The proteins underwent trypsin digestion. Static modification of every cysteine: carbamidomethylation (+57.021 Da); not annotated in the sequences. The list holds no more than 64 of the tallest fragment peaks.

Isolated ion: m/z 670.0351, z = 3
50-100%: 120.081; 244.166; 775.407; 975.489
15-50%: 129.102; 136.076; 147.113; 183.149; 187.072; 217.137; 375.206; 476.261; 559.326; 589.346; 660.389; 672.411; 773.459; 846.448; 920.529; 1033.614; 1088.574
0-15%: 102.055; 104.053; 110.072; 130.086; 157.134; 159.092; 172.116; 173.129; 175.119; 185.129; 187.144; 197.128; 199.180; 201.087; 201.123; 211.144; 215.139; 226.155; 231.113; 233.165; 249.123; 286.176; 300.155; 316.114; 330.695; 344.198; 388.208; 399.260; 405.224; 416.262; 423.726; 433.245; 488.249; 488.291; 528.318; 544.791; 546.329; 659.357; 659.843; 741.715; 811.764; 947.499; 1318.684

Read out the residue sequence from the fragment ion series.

The precursor's neutral mass is 2007.083 Da, given m/z 670.0351 and charge 3+.

In the y series, reading runs from the C-terminus and begins at water plus a proton (19.018):
y1 147.113: +128.095 = K
y2 244.166: +97.053 = P
y3 375.206: +131.040 = M
y4 488.291: +113.085 = L/I
y5 559.326: +71.035 = A
y6 672.411: +113.085 = L/I
y7 773.459: +101.048 = T
y8 920.529: +147.070 = F
y9 1033.614: +113.085 = L/I
From the end of the y ladder to the whole peptide (MH+): 974.48 = an unresolved gap

Starting from a proton (1.007), the b series reads from the N-terminus:
b? 405.224: +404.217 = an unresolved gap
b? 476.261: +71.037 = A
b? 589.346: +113.085 = L/I
b? 660.389: +71.043 = A
b? 775.407: +115.018 = D
b? 846.448: +71.041 = A
b? 975.489: +129.041 = E
b? 1088.574: +113.085 = L/I

Together the steps give {404.217}ALADAELFTLALMPK, with each open stretch written as its mass. L = Leu or Ile.

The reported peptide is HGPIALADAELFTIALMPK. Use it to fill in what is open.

The gap of 404.217 is HGPI, calculated 404.217.
Calculated mass 2007.086 Da; observed 2007.083 Da.

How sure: 0.99
Annotated peaks: 147.113 [y1+], 244.166 [y2+], 375.206 [y3+], 488.291 [y4+], 559.326 [y5+], 672.411 [y6+], 773.459 [y7+], 920.529 [y8+], 1033.614 [y9+], 405.224 [b4+], 476.261 [b5+], 589.346 [b6+], 660.389 [b7+], 330.695 [b7++], 775.407 [b8+], 388.208 [b8++], 846.448 [b9+], 423.726 [b9++], 975.489 [b10+], 488.249 [b10++], 1088.574 [b11+], 544.791 [b11++], 129.102 [y1-H2O+], 130.086 [y1-NH3+], 226.155 [y2-H2O+], 1318.684 [b13-H2O+], 659.843 [b13-H2O++], 947.499 [a10+], 157.134 [internal IA-CO], 183.149 [internal PI-CO], 185.129 [internal IA], 187.072 [internal AD], 187.144 [internal TI-CO], 197.128 [internal TI-H2O], 201.087 [internal AE], 211.144 [internal PI], 215.139 [internal TI], 231.113 [internal FT-H2O], 249.123 [internal FT], 286.176 [internal TIA], 300.155 [internal LAD], 316.114 [internal DAE], 399.260 [internal TIAL], 433.245 [internal FTIA], 102.055 [imm E], 104.053 [imm M], 110.072 [imm H], 120.081 [imm F]